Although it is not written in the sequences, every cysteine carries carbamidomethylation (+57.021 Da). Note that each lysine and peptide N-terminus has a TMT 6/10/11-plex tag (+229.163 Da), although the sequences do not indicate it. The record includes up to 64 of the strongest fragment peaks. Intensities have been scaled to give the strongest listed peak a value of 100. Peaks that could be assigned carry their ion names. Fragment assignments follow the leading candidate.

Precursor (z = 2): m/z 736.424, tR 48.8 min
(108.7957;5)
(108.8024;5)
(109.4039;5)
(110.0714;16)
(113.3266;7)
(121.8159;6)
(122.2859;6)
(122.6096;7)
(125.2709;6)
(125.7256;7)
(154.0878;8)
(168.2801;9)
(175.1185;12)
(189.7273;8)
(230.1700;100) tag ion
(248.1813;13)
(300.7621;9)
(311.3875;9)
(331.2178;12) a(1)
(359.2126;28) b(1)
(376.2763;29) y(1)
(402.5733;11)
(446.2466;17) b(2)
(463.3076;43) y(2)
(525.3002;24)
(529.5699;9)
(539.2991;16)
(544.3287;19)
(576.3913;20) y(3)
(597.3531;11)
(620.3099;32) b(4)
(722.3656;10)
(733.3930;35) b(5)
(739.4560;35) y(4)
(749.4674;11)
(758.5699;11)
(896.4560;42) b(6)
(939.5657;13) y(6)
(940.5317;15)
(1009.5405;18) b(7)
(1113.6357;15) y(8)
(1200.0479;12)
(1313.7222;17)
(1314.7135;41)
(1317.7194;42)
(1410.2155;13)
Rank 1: ESSSIYISK [secure, 99%]
Modified residues: only the fixed ones | Chemical formula: C60[13C]8H112N12[15N]2O21 | Calculated monoisotopic mass: 1470.8336 Da | Share of listed intensity explained: 52% | Bond coverage: 8 of 8 | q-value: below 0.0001 | From protein: UDP-glucose 6-dehydrogenase (UGDH, A0ABI7YGM7)

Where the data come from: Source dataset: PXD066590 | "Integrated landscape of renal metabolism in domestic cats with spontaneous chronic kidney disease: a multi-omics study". The analysed material came from Felis catus. Sample details: material: kidney medulla. Digestion enzyme: trypsin. Mass spectrometer used: Orbitrap Fusion Lumos.